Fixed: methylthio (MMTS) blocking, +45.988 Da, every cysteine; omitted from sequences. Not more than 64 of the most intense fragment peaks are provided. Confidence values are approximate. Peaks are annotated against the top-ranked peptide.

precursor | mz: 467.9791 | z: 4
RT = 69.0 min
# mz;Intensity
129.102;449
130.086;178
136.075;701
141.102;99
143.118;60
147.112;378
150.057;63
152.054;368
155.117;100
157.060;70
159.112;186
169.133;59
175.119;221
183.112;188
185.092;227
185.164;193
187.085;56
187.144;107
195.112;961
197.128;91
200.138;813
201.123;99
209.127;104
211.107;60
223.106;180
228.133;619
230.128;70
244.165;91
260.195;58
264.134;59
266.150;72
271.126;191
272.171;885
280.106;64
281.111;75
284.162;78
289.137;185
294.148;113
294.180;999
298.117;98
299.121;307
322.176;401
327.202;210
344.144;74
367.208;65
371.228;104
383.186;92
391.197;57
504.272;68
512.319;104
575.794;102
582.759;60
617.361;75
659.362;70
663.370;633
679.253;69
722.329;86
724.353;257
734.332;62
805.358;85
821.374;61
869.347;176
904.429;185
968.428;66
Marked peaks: 200.138 a2, 136.075 immonium Y, 228.133 b2, 129.102 y1-H2O, 147.112 y1, 327.202 b3, 904.429 y8-CH4SO, 130.086 y1-NH3, 869.347 y7, 294.148 y2, 805.358 y7-CH4SO, 284.162 int. PSV, 266.150 int. PSV-H2O, 968.428 y8, 367.208 y3-CH4SO, 821.374 y14 2+, 211.107 b2-NH3, 391.197 int. VQY
Peptide: NIVQYPSVVADDHHM(+15.99)K 90%
Formula: C81H125N23O26S; Theoretical neutral mass: 1867.8887 Da; Precursor mass error: -0.7 ppm; Matched intensity: 33%; Bond coverage: 6 of 15; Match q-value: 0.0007; Source protein: Serine/threonine-protein kinase RCK2 (RCK2, P38623); Measured neutral mass: 1867.887 Da

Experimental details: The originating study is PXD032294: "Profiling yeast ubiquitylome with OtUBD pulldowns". The sample was sourced from Saccharomyces cerevisiae. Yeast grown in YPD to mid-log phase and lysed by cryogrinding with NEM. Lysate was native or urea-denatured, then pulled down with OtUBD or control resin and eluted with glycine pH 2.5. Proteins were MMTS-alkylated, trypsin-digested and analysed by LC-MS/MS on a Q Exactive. Conditions of this sample: material: whole cell lysate, affinity pulldown eluate; medium: YPD; time: mid-exponential phase. The protease used was trypsin. The instrument was Q Exactive.